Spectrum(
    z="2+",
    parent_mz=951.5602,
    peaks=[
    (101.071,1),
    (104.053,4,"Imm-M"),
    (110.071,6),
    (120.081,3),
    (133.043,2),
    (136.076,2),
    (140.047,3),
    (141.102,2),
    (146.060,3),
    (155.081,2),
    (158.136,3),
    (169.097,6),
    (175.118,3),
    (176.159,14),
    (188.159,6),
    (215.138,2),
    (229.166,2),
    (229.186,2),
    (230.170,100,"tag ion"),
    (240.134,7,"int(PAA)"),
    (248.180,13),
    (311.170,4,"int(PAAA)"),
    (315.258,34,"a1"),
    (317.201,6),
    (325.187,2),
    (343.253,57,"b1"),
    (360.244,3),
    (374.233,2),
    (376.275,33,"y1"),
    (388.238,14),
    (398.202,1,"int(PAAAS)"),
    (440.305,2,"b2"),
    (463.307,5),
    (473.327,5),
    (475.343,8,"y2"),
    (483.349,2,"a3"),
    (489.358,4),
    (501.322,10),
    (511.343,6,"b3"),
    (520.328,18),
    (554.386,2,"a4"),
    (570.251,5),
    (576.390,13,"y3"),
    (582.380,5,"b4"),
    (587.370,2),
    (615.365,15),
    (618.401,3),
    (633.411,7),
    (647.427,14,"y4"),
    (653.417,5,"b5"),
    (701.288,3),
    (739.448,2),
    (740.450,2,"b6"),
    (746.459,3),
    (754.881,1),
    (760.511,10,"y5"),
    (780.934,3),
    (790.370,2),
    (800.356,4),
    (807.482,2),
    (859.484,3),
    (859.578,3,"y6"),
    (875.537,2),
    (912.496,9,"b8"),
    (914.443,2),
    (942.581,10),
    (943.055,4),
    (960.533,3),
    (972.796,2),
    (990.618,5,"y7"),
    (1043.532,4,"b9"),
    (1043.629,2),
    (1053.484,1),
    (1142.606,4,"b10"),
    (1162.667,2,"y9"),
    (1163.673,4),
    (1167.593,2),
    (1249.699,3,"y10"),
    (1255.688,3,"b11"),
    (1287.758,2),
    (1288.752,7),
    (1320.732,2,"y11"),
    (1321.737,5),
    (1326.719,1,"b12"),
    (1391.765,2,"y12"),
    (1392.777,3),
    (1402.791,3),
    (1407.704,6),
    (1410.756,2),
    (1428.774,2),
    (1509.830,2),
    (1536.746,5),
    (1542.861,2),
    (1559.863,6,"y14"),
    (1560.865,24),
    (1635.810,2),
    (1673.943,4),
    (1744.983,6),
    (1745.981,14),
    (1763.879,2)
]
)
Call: (tmt)-LPAAASGDMVLATVK(tmt)
Confidence: 99%
PTMs: a TMT 6/10/11-plex tag on the N-terminus and a TMT 6/10/11-plex tag on K15
Chemical formula: C79[13C]8H150N18[15N]2O24S
Precursor mass error: -0.2 ppm
Share of listed intensity explained: 53%
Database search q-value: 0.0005
Source protein: Large ribosomal subunit protein uL14 (NEMVEDRAFT_v1g94285, A7RUW3)
Organism: Nematostella vectensis
Precursor neutral mass: 1901.106 Da
Residues the ladder does not order: G7-D8

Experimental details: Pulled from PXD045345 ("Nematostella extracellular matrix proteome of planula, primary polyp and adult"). The specimen is from Nematostella vectensis. Enzymatic digestion was performed using trypsin. The instrument used was Q Exactive.